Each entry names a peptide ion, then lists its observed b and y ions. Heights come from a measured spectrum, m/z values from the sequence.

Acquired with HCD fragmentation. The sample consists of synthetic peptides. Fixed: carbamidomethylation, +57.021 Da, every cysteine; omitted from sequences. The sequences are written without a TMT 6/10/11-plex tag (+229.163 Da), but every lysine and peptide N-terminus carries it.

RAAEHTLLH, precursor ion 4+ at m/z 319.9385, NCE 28
156.077 999 y1
193.639 50 b1++
229.158 20 b2++
264.676 70 b3++
265.487 80 b5+++
269.161 230 y2
299.170 30 b6+++
329.198 529 b4++
374.559 20 b8+++
382.245 90 y3
397.727 210 b5++
448.251 70 b6++
483.293 70 y4
657.388 80 b4

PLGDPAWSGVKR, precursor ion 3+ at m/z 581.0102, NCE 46
175.119 629 y1
266.692 20 y2++
327.223 20 b1
344.737 30 y4++
440.307 140 b2
481.293 60 y6++
497.328 150 b3
516.811 50 y7++
532.377 50 y2
565.338 549 y8++
612.355 999 b4
688.467 70 y4
709.408 50 b5
775.499 150 y5
780.445 150 b6
961.578 80 y6
1032.615 80 y7
1129.668 340 y8

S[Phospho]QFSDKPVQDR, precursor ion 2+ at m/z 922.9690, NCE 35
175.119 819 y1
290.146 70 y2
397.169 90 b1
418.204 80 y3
486.295 739 y6++
517.273 20 y4
587.325 40 y8++
614.326 360 y5
660.859 30 y9++
714.370 20 b8++
724.888 90 y10++
778.400 20 b9++
835.913 30 b10++
971.584 999 y6
1086.610 40 y7
1173.642 110 y8
1320.711 80 y9
1448.770 40 y10
1555.792 60 b9

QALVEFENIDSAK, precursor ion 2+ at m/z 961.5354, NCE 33
358.229 659 b1
376.276 899 y1
429.266 539 b2
447.313 160 y2
534.345 839 y3
542.350 999 b3
641.418 579 b4
649.372 210 y4
762.456 150 y5
770.461 490 b5
876.499 370 y6
917.529 140 b6
1046.572 160 b7
1152.610 240 y8
1281.652 170 y9
1380.721 180 y10
1475.758 120 b11
1564.842 160 y12

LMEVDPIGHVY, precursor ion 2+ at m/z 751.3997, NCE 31
281.150 20 y2
343.254 50 b1
418.208 70 y3
474.295 40 b2
475.230 80 y4
603.337 100 b3
611.329 480 b9++
660.863 160 b10++
685.367 150 y6
702.406 100 b4
817.433 999 b5
914.485 80 b6
1027.570 280 b7
1084.591 719 b8
1159.545 10 y10
1221.650 20 b9

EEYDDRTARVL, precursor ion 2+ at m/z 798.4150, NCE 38
231.170 90 y2
358.232 180 y6++
359.213 500 b1
387.271 90 y3
415.746 230 y7++
458.309 140 y4
488.255 490 b2
519.240 50 b6++
554.791 180 y9++
559.356 210 y5
605.283 50 b8++
619.312 210 y10++
651.319 140 b3
683.333 430 b9++
715.457 659 y6
732.868 490 b10++
766.346 999 b4
830.484 260 y7
881.373 799 b5
1209.558 60 b8

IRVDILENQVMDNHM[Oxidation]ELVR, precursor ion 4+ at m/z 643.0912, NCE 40
175.119 500 y1
250.181 80 b2++
274.187 70 y2
343.254 160 b1
357.229 999 b4++
387.271 190 y3
400.708 50 y6++
413.771 280 b5++
457.729 20 y7++
470.313 460 b6++
499.355 20 b2
516.314 310 y4
534.834 759 b7++
591.856 819 b8++
655.885 959 b9++
663.349 90 y5
705.419 200 b10++
713.451 170 b4
770.940 40 b11++
800.408 20 y6
826.535 80 b5
828.453 200 b12++
885.474 120 b13++
939.619 70 b6
1029.478 20 y8
1068.661 110 b7
1160.519 30 y9
1182.704 130 b8
1310.763 50 b9

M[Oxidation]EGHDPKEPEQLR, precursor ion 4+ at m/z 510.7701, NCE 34
175.119 50 y1
321.682 40 y5++
350.668 80 b4++
408.181 240 b5++
409.242 20 y8+++
416.262 30 y3
423.894 20 b7+++
466.908 70 b8+++
493.270 20 y10+++
506.248 50 b2
512.277 30 y11+++
545.304 20 y4
555.292 20 y12+++
563.270 80 b3
564.832 40 y7++
584.959 20 b11+++
613.359 999 y8++
642.357 230 y5
670.872 180 y9++
699.858 20 b8++
771.400 30 y6
815.356 20 b5

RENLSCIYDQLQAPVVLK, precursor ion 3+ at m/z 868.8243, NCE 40
344.252 30 y4++
371.724 10 b4++
376.276 599 y1
386.271 50 b1
392.778 30 y5++
415.240 50 b5++
489.360 529 y2
495.255 260 b6++
515.314 30 b2
551.797 130 b7++
588.428 490 y3
629.357 20 b3
633.329 120 b8++
687.497 140 y4
690.843 999 b9++
742.441 40 b4
754.872 370 b10++
784.549 589 y5
811.414 90 b11++
829.473 40 b5
855.586 170 y6
875.443 70 b12++
983.645 50 y7
989.504 80 b6
1058.557 10 b16++
1096.729 20 y8
1102.588 80 b7
1265.651 40 b8
1380.678 290 b9
1508.736 50 b10
1621.821 20 b11
1749.879 10 b12

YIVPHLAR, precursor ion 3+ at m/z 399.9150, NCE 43
175.119 290 y1
246.156 100 y2
248.653 100 y4++
359.240 220 y3
393.234 999 b1
496.299 160 y4
506.318 480 b2
593.352 130 y5
605.386 130 b3

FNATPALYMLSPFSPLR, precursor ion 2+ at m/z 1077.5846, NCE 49
175.119 440 y1
288.203 20 y2
377.239 619 b1
385.256 190 y3
472.288 80 y4
491.282 999 b2
562.319 430 b3
663.366 350 b4
716.409 130 y6
760.419 20 b5
803.441 100 y7
831.456 280 b6
832.447 60 y15++
916.525 60 y8
944.540 120 b7
1047.566 30 y9
1107.604 30 b8
1491.803 40 y13